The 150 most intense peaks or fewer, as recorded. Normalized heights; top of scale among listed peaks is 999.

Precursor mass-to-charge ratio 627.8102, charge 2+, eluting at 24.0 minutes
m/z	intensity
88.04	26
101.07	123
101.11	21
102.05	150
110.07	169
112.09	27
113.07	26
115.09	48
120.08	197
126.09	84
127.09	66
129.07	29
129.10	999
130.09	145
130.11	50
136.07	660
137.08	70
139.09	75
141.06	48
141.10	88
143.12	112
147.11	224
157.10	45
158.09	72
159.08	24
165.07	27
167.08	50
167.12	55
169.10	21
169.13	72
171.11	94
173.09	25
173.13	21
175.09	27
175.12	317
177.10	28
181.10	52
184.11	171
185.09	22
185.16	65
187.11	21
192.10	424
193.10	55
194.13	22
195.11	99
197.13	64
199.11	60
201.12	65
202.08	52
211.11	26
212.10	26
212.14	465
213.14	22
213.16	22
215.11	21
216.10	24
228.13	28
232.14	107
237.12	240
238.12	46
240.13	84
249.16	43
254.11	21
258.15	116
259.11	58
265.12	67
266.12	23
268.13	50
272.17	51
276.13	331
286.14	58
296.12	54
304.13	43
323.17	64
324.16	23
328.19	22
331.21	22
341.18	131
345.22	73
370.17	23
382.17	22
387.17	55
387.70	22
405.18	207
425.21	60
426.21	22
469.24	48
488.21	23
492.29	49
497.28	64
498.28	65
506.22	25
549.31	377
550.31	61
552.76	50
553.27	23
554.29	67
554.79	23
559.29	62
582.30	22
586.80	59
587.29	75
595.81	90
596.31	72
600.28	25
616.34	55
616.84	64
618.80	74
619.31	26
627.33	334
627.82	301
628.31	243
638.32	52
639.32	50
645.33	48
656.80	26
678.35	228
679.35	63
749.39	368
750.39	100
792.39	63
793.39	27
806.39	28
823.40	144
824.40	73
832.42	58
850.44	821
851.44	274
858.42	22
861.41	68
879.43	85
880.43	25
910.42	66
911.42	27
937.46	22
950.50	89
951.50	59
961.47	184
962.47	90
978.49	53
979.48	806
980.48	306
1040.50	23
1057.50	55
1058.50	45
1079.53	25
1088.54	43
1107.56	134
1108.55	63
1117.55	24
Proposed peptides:
#1 M(+15.99)KETAEGFLGR | secure, 99%
Formula: C53H87N15O18S | Error: -1.3 ppm | Intensity explained: 43% | Bonds covered: 10 of 10 | Protein: Heat shock protein 70 (PTTT1_LOCUS3339, A0A8J9X113) | Residues: 105-115 | Protein's organism: Phaeodactylum tricornutum | Neutral mass: 1253.606 Da | Stretches of unproven order: none
Fragment annotation: 101.11 is imm(K), 102.05 is imm(E), 112.09 is imm(R-NH3), 120.08 is imm(F), 158.09 is y1-NH3, 175.12 is y1, 212.14 is b2-CH4SO, 213.14 is b2-CH4SO M+1, 215.11 is y2-NH3, 232.14 is y2, 259.11 is b2-NH3, 276.13 is b2, 328.19 is y3-NH3, 341.18 is b3-CH4SO, 345.22 is y3, 382.17 is b7²⁺, 387.17 is b3-H2O, 405.18 is b3, 488.21 is b4-H2O, 492.29 is y4, 506.22 is b4, 549.31 is y5, 550.31 is y5 M+1, 554.29 is y10²⁺, 554.79 is y10²⁺ M+1, 595.81 is p-CH4SO²⁺, 596.31 is p-CH4SO²⁺ M+1, 618.80 is p-H2O²⁺, 619.31 is p-H2O²⁺ M+1, 678.35 is y6, 749.39 is y7, 750.39 is y7 M+1, 832.42 is y8-H2O, 850.44 is y8, 851.44 is y8 M+1, 961.47 is y9-H2O, 962.47 is y9-H2O M+1, 979.48 is y9, 980.48 is y9 M+1, 1107.56 is y10

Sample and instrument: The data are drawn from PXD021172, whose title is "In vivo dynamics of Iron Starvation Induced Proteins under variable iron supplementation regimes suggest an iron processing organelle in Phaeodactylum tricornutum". The sample material stems from Phaeodactylum tricornutum. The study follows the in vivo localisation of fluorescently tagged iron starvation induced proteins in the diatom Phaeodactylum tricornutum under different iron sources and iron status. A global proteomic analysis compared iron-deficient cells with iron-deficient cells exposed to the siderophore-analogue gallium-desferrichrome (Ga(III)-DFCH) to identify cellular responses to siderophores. Cells grown in Mf medium, then 3 days iron-deficient ± 1 µM Ga(III)-DFCH; sonication with digitonin, acetone precipitation, trypsin digestion, ZipTip desalting; nanoLC C18 50 cm, 2 h gradient, Q Exactive Plus, HCD Top20 DDA. Sample details: material: cells. The protease used was trypsin. Tandem mass spectra were obtained on Q Exactive Plus.